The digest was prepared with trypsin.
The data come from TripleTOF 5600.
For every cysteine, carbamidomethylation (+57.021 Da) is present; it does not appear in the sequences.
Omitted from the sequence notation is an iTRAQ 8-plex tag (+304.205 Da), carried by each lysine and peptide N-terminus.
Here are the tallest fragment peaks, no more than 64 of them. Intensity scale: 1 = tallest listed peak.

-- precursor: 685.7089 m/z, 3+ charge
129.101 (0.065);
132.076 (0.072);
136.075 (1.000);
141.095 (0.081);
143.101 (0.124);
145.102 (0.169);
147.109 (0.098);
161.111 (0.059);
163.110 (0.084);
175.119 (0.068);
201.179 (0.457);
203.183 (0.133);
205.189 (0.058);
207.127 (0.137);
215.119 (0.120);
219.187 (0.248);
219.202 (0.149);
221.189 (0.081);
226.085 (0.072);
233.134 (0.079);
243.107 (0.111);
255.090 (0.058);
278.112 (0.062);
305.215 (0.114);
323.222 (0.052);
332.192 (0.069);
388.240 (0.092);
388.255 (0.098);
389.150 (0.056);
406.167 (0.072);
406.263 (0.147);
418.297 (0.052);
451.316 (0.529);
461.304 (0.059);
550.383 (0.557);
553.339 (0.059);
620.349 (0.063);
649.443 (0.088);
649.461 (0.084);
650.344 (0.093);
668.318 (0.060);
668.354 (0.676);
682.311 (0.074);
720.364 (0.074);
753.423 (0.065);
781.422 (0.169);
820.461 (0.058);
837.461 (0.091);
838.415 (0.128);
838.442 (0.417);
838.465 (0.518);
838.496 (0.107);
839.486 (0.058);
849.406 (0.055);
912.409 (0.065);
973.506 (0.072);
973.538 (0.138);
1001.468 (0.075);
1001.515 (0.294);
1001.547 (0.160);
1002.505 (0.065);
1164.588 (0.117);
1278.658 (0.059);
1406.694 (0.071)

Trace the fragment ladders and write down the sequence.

The precursor ion at m/z 685.7089 carries charge 3+, so its neutral mass is 2054.105 Da.

The y series is read from the C-terminus and starts from water plus a proton (19.018):
y1 451.316: +432.298 = K(+304.21)
y2 550.383: +99.067 = V
y3 649.461: +99.078 = V
What is left from the last y ion to MH+: 1405.65 = a gap that this step does not resolve

b series from the N-terminal end, starting value H+ (1.007):
b1 406.263: +405.256 = T with the terminal +304.21
b2 553.339: +147.076 = F
b3 668.354: +115.015 = D
b5 838.465: +170.111 = maybe A + V, or G + L/I; order not shown
b6 1001.515: +163.050 = Y
b7 1164.588: +163.073 = Y
b9 1406.694: +242.106 = maybe N + Q; order not shown
Gap between the last b ion and the whole peptide (MH+, less water): 630.41 = a gap that this step does not resolve

Combined: TFD(170.111 Da)YY(242.106 Da)VVK. These steps give only the mass of each gap.

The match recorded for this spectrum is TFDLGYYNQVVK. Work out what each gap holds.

170.111 = LG (calculated 170.106)
242.106 = NQ (calculated 242.102)
Its calculated mass is 2054.130 Da, and the precursor gives 2054.105.

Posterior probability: 0.99
Labelled peaks: y1 451.316 | y2 550.383 | y3 649.461 | b1 406.263 | b2 553.339 | b3 668.354 | b5 838.465 | b6 1001.515 | b7 1164.588 | b9 1406.694 | b3-H2O 650.344 | b5-H2O 820.461 | a6 973.538 | int NQ 243.107 | int YN 278.112 | imm. Y 136.075 | cleaved tag 305.215